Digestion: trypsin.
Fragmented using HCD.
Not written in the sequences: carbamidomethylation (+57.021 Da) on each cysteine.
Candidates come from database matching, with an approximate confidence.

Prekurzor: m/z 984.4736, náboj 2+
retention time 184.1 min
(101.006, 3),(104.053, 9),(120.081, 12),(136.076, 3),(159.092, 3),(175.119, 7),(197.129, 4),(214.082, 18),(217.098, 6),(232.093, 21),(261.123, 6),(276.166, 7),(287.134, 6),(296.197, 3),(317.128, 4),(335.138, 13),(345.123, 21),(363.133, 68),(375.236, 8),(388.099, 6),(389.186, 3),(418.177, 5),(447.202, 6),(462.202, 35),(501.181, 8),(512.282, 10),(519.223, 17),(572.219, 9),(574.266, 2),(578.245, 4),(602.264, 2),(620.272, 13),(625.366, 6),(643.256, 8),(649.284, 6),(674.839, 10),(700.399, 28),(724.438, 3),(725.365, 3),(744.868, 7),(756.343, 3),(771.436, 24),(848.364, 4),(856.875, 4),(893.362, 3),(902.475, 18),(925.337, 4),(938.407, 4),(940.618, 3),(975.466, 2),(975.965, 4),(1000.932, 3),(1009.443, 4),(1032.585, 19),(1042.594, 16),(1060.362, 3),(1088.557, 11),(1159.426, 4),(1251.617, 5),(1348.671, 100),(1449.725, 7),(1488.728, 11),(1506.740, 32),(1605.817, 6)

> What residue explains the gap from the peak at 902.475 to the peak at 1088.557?
A gap of 186.082 fits tryptophan (W), residue mass 186.079.

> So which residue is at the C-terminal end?
R = arginine.

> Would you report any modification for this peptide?
Yes. To be listed: carbamylation on the N-terminus.

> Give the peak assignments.
y1 +R 175.119, y2 +T 276.166, y3 +V 375.236, y6 +PEV 700.399, y7 +A 771.436, y8 +M 902.475, y9 +W 1088.557, y10 +Y 1251.617, y11 +P 1348.671, y11^2 674.839, y12 +T 1449.725, y12^2 725.365, y13 +G 1506.740, y14 +V 1605.817, b2 +[Carbamyl]-ST 232.093, b3 +M 363.133, b4 +V 462.202, b5 +G 519.223, b6 +T 620.272, y13-H2O 1488.728, y13-H2O^2 744.868, b2-H2O 214.082, b3-H2O 345.123, b6-H2O 602.264, a3 335.138, precursor-H2O^2 975.466, precursor-NH3^2 975.965, int(PY) 261.123, int(TMVG) 389.186, int(PYW) 447.202, int(PYWM) 578.245, int(PYWMA) 649.284, imm. M 104.053, imm. Y 136.076, imm. W 159.092

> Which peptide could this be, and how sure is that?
{"[Carbamyl]-STMVGTPYWMAPEVVTR": "99%"}